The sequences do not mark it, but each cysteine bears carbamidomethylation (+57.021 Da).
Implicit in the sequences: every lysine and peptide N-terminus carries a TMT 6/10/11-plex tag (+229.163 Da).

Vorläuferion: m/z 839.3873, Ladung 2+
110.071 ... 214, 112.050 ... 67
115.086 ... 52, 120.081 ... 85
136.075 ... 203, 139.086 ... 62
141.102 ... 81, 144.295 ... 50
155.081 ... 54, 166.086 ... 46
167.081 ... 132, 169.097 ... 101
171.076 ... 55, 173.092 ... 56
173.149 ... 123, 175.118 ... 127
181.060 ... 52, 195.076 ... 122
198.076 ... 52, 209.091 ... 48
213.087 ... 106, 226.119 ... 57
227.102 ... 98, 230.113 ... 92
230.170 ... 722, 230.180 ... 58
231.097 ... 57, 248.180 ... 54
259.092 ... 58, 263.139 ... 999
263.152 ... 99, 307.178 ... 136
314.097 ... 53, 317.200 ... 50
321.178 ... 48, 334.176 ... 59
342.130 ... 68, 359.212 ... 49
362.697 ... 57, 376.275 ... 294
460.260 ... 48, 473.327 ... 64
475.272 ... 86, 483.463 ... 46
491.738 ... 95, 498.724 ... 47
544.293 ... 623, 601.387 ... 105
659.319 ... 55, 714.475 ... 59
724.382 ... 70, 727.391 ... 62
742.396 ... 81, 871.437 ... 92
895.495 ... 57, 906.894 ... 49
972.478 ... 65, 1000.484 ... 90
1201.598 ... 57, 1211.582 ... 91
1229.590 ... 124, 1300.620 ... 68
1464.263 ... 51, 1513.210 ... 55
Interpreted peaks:
376.275,y1
473.327,y2
359.212,b1
460.260,b2
230.170,tag ion
Candidate sequences:
1. ETQPWS[Phospho]S[Phospho]PK [fairly confident]
Elemental formula: C63[13C]8H112N14[15N]2O26P2
Calculated mass: 1676.7618 Da
Error: -1.0 ppm
Intensity explained: 16%
Cleavages seen: 4 of 8
Protein match: Neurofibromin (NF1, P21359)
Location: 2490-2498
Residues whose order the peaks leave open: Q3-S7

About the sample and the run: Source organism: Homo sapiens. Sample conditions: strain: HuCCT1; material: biliary tract cancer cells; extract: IMAC phosphopeptide enrichment. Digested with trypsin. The instrument was Q Exactive.